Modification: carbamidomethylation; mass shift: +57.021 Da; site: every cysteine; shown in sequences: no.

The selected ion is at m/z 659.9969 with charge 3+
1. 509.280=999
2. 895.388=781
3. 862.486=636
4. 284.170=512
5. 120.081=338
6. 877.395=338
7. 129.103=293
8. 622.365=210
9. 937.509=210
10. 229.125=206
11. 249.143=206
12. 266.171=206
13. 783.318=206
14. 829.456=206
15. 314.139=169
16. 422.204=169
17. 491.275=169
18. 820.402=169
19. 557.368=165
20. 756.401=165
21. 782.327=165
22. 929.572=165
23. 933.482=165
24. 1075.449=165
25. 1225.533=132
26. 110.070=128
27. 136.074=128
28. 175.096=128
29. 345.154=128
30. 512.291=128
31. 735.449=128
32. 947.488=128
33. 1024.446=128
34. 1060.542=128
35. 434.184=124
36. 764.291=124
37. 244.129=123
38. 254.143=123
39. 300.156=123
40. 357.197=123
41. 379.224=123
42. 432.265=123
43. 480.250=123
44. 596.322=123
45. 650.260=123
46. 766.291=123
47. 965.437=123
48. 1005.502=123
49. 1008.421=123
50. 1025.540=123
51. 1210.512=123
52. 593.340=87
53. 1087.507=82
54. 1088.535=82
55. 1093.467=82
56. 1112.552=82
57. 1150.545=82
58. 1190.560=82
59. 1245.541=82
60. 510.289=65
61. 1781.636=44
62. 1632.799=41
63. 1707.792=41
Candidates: {"EANHDTNLFSNIIPQHK": 0.90}
Modifications: none | Molecular formula: C86H132N26O28 | Monoisotopic mass: 1976.9704 Da | Matched intensity: 34% | Bond coverage: 5 of 16 | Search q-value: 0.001 | Neutral mass: 1976.969 Da
Fragment annotation: y2+ 284.170; y4+ 509.280; y5+ 622.365; y6+ 735.449; b8+ 895.388; y1-H2O+ 129.103; y4-H2O+ 491.275; b7-H2O+ 764.291; b9-H2O+ 1024.446; imm H 110.070; imm F 120.081

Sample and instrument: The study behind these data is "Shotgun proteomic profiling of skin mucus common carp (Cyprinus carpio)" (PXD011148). The sample material stems from Cyprinus carpio. Enzymatic digestion was performed using trypsin. Tandem mass spectra were obtained on TripleTOF 5600.